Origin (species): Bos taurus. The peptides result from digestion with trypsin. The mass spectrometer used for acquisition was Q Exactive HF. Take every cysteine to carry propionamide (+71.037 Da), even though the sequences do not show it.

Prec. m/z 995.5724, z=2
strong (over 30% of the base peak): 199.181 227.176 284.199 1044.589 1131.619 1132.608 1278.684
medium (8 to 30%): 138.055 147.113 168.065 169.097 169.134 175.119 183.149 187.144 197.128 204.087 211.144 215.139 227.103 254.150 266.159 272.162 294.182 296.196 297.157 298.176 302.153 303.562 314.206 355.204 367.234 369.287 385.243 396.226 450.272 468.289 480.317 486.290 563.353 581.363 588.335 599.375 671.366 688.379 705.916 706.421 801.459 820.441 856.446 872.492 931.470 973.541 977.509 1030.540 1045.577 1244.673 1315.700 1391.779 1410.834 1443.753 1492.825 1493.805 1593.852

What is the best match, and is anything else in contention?
LIGLTTIFSATALGYLAHK (0.99)

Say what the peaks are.
1278.684 is y12, 284.199 is b3, 1131.619 is y11, 199.181 is a2, 1044.589 is y10, 227.176 is b2, 1593.852 is y15, 468.289 is y4, 355.204 is y3, 1391.779 is y13, 197.128 is internal-LT-H2O, 1492.825 is y14, 688.379 is y6, 973.541 is y9, 581.363 is b6-H2O, 801.459 is y7, 872.492 is y8, 215.139 is internal-LT, 254.150 is internal-GLT-H2O, 599.375 is b6, 480.317 is b5-H2O, 147.113 is y1, 266.159 is y2-H2O, 272.162 is internal-GLT, 187.144 is internal-LT-CO, 385.243 is internal-IGLT

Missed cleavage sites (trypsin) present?
None present.

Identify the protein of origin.
Amine oxidase (MAOB, A0A140T837), residues 495 to 513.